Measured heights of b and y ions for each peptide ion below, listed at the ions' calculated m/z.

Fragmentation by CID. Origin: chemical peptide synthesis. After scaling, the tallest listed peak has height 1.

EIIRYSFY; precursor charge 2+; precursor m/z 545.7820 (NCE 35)
182.081 / 1.00 [y1+]
243.134 / 0.25 [b2+]
329.150 / 0.90 [y2+]
338.195 / 0.10 [b5++]
356.218 / 0.04 [b3+]
381.711 / 0.03 [b6++]
416.182 / 0.10 [y3+]
424.719 / 0.06 [y6++]
455.245 / 0.71 [b7++]
481.261 / 0.10 [y7++]
512.319 / 0.05 [b4+]
579.245 / 0.16 [y4+]
675.382 / 0.04 [b5+]
735.346 / 0.27 [y5+]
762.414 / 0.21 [b6+]
848.430 / 0.42 [y6+]
909.483 / 0.69 [b7+]
961.514 / 0.01 [y7+]

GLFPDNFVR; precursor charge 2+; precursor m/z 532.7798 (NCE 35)
171.113 / 0.02 [b2+]
274.187 / 0.04 [y2+]
318.181 / 0.30 [b3+]
374.193 / 0.23 [y6++]
415.234 / 0.01 [b4+]
447.727 / 0.87 [y7++]
504.269 / 0.18 [y8++]
650.326 / 0.02 [y5+]
747.378 / 1.00 [y6+]
890.441 / 0.01 [b8+]
894.447 / 0.07 [y7+]

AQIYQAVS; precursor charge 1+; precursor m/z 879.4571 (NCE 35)
404.214 / 0.01 [y4+]
476.250 / 0.02 [b4+]
567.277 / 0.03 [y5+]
604.309 / 0.05 [b5+]
675.346 / 0.21 [b6+]
680.361 / 0.01 [y6+]
774.414 / 1.00 [b7+]

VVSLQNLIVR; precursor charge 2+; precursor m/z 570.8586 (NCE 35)
175.119 / 0.24 [y1+]
274.187 / 0.54 [y2+]
286.176 / 0.54 [b3+]
371.732 / 0.17 [y6++]
387.271 / 0.59 [y3+]
399.260 / 0.31 [b4+]
428.274 / 0.15 [y7++]
500.355 / 0.19 [y4+]
521.324 / 0.05 [y9++]
527.319 / 0.29 [b5+]
614.398 / 0.61 [y5+]
641.362 / 0.12 [b6+]
742.457 / 1.00 [y6+]
754.446 / 0.20 [b7+]
855.541 / 0.83 [y7+]
867.530 / 0.19 [b8+]
966.598 / 0.27 [b9+]

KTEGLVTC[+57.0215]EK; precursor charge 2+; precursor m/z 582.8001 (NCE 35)
230.150 / 0.05 [b2+]
276.155 / 0.05 [y2+]
359.193 / 0.07 [b3+]
365.211 / 0.01 [b7++]
403.707 / 0.01 [y7++]
416.214 / 0.03 [b4+]
436.186 / 0.15 [y3+]
468.229 / 0.02 [y8++]
509.747 / 0.02 [b9++]
518.753 / 0.04 [y9++]
529.298 / 0.14 [b5+]
537.234 / 0.49 [y4+]
628.366 / 0.21 [b6+]
636.302 / 0.33 [y5+]
729.414 / 0.09 [b7+]
749.386 / 0.10 [y6+]
806.408 / 0.51 [y7+]
889.445 / 0.07 [b8+]
935.450 / 0.52 [y8+]
1018.487 / 0.33 [b9+]
1036.498 / 1.00 [y9+]

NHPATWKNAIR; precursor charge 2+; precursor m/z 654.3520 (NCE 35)
252.109 / 0.25 [b2+]
420.199 / 0.01 [b4+]
444.756 / 0.01 [y7++]
473.283 / 0.05 [y4+]
521.247 / 0.01 [b5+]
528.801 / 0.46 [y9++]
597.331 / 0.09 [y10++]
601.378 / 0.07 [y5+]
707.326 / 0.01 [b6+]
787.457 / 0.05 [y6+]
835.421 / 0.02 [b7+]
888.505 / 0.09 [y7+]
959.542 / 0.05 [y8+]
1056.595 / 1.00 [y9+]
1133.585 / 0.02 [b10+]

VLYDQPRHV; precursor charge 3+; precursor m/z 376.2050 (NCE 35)
213.160 / 0.12 [b2+]
318.682 / 0.03 [y5++]
457.728 / 1.00 [y7++]
505.264 / 0.01 [b8++]
508.299 / 0.02 [y4+]
514.270 / 0.21 [y8++]

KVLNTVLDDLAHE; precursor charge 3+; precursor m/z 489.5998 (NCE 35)
148.060 / 0.02 [y1+]
228.171 / 0.01 [b2+]
278.676 / 0.05 [b5++]
285.119 / 0.07 [y2+]
292.637 / 0.03 [y5++]
328.211 / 0.84 [b6++]
341.255 / 0.04 [b3+]
350.151 / 0.11 [y6++]
356.156 / 0.24 [y3+]
384.753 / 0.23 [b7++]
406.693 / 0.79 [y7++]
442.266 / 0.11 [b8++]
455.298 / 0.07 [b4+]
456.227 / 0.05 [y8++]
469.241 / 0.12 [y4+]
499.779 / 0.04 [b9++]
556.345 / 0.71 [b5+]
563.772 / 0.02 [y10++]
584.267 / 0.15 [y5+]
591.840 / 0.12 [b11++]
620.314 / 0.02 [y11++]
655.414 / 0.55 [b6+]
660.370 / 0.27 [b12++]
669.849 / 0.02 [y12++]
699.294 / 0.46 [y6+]
768.498 / 0.06 [b7+]
812.378 / 1.00 [y7+]
998.552 / 0.03 [b9+]

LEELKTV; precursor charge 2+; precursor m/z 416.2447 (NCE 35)
219.134 / 0.06 [y2+]
243.134 / 0.57 [b2+]
347.229 / 0.08 [y3+]
357.705 / 0.07 [b6++]
359.703 / 0.03 [y6++]
372.177 / 0.11 [b3+]
460.313 / 0.13 [y4+]
485.261 / 0.07 [b4+]
589.356 / 1.00 [y5+]
613.356 / 0.04 [b5+]
714.403 / 0.08 [b6+]
718.398 / 0.12 [y6+]

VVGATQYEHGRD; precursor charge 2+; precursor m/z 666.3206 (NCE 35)
199.144 / 0.02 [b2+]
256.166 / 0.06 [b3+]
347.167 / 0.16 [y3+]
428.250 / 0.04 [b5+]
484.226 / 0.34 [y4+]
493.241 / 0.04 [b9++]
503.223 / 0.13 [y8++]
538.741 / 0.06 [y9++]
556.309 / 0.06 [b6+]
567.252 / 1.00 [y10++]
599.802 / 0.85 [b11++]
613.269 / 0.39 [y5+]
616.786 / 0.38 [y11++]
719.372 / 0.04 [b7+]
776.332 / 0.26 [y6+]
848.415 / 0.05 [b8+]
904.391 / 0.16 [y7+]
985.474 / 0.21 [b9+]
1005.438 / 0.28 [y8+]
1076.476 / 0.04 [y9+]
1133.497 / 0.28 [y10+]
1232.565 / 0.02 [y11+]

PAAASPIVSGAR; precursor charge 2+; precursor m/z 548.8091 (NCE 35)
169.097 / 0.10 [b2+]
175.119 / 0.01 [y1+]
240.134 / 0.22 [b3+]
303.178 / 0.03 [y3+]
311.171 / 0.19 [b4+]
350.211 / 0.02 [y7++]
390.210 / 0.08 [y4+]
393.727 / 0.02 [y8++]
398.203 / 0.32 [b5+]
489.278 / 0.05 [y5+]
495.256 / 0.03 [b6+]
500.283 / 0.03 [y11++]
602.362 / 0.04 [y6+]
608.340 / 0.02 [b7+]
699.415 / 1.00 [y7+]
707.409 / 0.05 [b8+]
786.447 / 0.57 [y8+]
794.441 / 0.02 [b9+]
857.484 / 0.23 [y9+]
922.499 / 0.01 [b11+]
928.521 / 0.42 [y10+]
999.558 / 0.08 [y11+]